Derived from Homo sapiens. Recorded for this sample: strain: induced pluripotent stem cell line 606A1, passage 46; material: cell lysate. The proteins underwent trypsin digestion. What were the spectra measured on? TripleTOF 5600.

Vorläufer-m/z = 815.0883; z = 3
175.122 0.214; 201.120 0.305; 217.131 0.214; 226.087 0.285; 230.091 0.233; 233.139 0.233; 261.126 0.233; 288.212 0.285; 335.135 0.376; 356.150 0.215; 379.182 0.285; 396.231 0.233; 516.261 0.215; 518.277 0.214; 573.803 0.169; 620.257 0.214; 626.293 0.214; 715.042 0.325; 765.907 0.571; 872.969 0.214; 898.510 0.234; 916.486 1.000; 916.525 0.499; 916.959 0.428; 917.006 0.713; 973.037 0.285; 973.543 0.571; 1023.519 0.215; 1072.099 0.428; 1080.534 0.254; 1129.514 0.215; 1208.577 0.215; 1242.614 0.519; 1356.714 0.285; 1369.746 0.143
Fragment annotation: 175.122 y1 +R, 765.907 y13^2, 872.969 y15^2 +TI, 916.486 y16^2 +S, 973.037 y17^2 +L, 1072.099 y19^2 +PT, 1242.614 y10-17, 973.543 y17^2 isotope
Proposed peptides:
  ENGPTLSTISALLDELRDTELR	fairly high
Modifications: none; Molecular formula: C103H175N29O39; Monoisotopic mass: 2442.2602 Da; Taxon: Homo sapiens; Neutral mass: 2442.243 Da